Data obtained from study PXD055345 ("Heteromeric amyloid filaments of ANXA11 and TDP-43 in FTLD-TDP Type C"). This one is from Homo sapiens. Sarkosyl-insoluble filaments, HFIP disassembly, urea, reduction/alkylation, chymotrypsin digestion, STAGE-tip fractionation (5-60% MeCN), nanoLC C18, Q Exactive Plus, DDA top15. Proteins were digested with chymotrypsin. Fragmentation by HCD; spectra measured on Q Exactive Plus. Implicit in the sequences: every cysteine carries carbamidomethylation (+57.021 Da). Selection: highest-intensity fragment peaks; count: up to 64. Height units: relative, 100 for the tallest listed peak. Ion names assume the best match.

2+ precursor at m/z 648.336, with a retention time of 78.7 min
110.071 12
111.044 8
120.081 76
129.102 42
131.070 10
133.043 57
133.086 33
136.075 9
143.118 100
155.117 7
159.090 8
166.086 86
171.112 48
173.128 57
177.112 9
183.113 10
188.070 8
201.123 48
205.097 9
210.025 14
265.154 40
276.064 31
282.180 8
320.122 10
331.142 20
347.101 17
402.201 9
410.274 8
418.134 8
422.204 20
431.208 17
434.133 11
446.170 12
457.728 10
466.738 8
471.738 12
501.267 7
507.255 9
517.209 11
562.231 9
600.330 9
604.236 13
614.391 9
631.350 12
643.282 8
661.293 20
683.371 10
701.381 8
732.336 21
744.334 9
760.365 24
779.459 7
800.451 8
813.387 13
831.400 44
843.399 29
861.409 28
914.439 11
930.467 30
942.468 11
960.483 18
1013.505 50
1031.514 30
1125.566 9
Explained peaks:
- y1 +F, 166.086
- y2 +V, 265.154
- y7, 779.459
- y10 +CDA, 1125.566
- b2 +AV, 171.112
- b3 +C, 331.142
- b4 +D, 446.170
- b5 +A, 517.209
- b6 +S, 604.236
- b7 +K, 732.336
- b8 +V, 831.400
- b9 +V, 930.467
- b10 +T, 1031.514
- b8-H2O, 813.387
- b10-H2O, 1013.505
- b10-H2O 2+, 507.255
- a2, 143.118
- internal-VT-CO, 173.128
- internal-VT-H2O, 183.113
- internal-VT, 201.123
- internal-CD, 276.064
- internal-CDA, 347.101
- internal-DASK, 402.201
- internal-CDAS, 434.133
- immonium F, 120.081
- immonium C(cam), 133.043
Sequences that fit:
* AVCDASKVVTVF, 0.99
Mods: only the fixed ones
Theoretical neutral mass: 1294.6591 Da
Intensity explained: 63%
Cleavages seen: 10 of 11
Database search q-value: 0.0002
From protein: WD repeat-containing protein 1 (WDR1, O75083)
Organism: Homo sapiens
Neutral mass: 1294.657 Da